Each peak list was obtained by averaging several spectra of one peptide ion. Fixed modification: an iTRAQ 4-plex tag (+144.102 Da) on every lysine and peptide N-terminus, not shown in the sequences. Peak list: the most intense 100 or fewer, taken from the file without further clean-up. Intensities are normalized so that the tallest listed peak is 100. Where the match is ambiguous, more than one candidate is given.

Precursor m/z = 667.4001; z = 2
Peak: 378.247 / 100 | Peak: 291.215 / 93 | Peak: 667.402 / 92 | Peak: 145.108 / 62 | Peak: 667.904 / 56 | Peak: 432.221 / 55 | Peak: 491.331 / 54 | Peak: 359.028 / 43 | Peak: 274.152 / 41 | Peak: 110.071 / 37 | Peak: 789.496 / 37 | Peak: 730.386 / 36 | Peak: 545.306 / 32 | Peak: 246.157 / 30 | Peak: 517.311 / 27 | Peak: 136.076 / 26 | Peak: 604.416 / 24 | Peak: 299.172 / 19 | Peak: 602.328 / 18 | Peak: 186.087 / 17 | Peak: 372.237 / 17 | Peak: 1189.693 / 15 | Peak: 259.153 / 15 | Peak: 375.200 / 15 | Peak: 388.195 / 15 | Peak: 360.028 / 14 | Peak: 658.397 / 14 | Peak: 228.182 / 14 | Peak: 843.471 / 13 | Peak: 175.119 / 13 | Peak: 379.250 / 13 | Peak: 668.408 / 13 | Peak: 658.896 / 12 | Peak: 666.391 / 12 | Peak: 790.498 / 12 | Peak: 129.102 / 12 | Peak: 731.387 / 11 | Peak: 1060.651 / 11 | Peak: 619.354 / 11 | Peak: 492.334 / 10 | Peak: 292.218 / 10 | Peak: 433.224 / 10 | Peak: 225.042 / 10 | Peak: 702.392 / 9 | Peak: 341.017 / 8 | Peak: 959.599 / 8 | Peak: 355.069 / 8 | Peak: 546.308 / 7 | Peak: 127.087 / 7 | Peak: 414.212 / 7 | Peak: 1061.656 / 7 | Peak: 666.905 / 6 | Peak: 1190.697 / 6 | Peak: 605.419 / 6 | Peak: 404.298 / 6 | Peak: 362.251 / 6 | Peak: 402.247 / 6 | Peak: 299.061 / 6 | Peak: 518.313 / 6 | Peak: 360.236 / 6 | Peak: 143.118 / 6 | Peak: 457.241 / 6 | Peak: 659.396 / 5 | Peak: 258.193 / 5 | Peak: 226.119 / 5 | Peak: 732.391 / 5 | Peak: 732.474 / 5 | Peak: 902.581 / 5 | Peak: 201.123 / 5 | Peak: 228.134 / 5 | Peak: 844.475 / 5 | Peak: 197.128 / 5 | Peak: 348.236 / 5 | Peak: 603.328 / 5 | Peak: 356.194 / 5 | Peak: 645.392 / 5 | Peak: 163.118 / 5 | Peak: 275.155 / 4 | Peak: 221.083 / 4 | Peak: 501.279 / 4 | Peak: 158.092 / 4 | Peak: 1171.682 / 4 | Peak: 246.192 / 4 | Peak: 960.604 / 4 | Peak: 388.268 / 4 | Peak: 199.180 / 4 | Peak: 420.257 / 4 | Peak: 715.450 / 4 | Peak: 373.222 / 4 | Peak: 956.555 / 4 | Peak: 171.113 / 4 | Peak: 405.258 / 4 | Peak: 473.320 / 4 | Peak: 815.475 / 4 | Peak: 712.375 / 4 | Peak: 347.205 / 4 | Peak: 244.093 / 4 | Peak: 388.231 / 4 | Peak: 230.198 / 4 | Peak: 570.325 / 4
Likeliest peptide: ETGIGQIISK, 99%
Molecular formula: C53[13C]6H104N14[15N]2O18
Theoretical neutral mass: 1332.7857 Da
Share of listed intensity explained: 73%
Bond coverage: 9 of 9
Protein match: Thymidylate kinase (TMK, Q8I4S1)
Residues whose order the peaks leave open: none
Fragment ions: y1 (291.215), y2 (378.247), y3 (491.331), y4 (604.416), y5 (732.474), y6 (789.496), y7 (902.581), y8 (959.599), y9 (1060.651), b1 (274.152), b2 (375.200), b3 (432.221), b4 (545.306), b5 (602.328), b6 (730.386), b7 (843.471), b8 (956.555), y2-H2O (360.236), y3-H2O (473.320), y5-NH3 (715.450), b3-H2O (414.212), b6-H2O (712.375), a1 (246.157), a2 (347.205), a4 (517.311), a6 (702.392), a7 (815.475), precursor-H2O++ (658.397), precursor++ (667.402), int GI-CO (143.118), int GQ-CO (158.092), int GI (171.113), int GQ (186.087), int IS (201.123), int GIG (228.134), int IGQ (299.172), int GIGQ (356.194), intact tag (145.108), b1 M+1 (275.155), y1 M+1 (292.218), y2 M+1 (379.250), b3 M+1 (433.224), y3 M+1 (492.334), a4 M+1 (518.313), b4 M+1 (546.308), b5 M+1 (603.328), y4 M+1 (605.419), precursor-H2O++ M+1 (658.896), precursor-H2O++ M+2 (659.396), precursor++ M+1 (667.904), precursor++ M+2 (668.408), b6 M+1 (731.387), b6 M+2 (732.391), y6 M+1 (790.498), b7 M+1 (844.475), y8 M+1 (960.604), y9 M+1 (1061.656)

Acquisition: The sample material stems from Plasmodium falciparum. How were the ions fragmented? By HCD.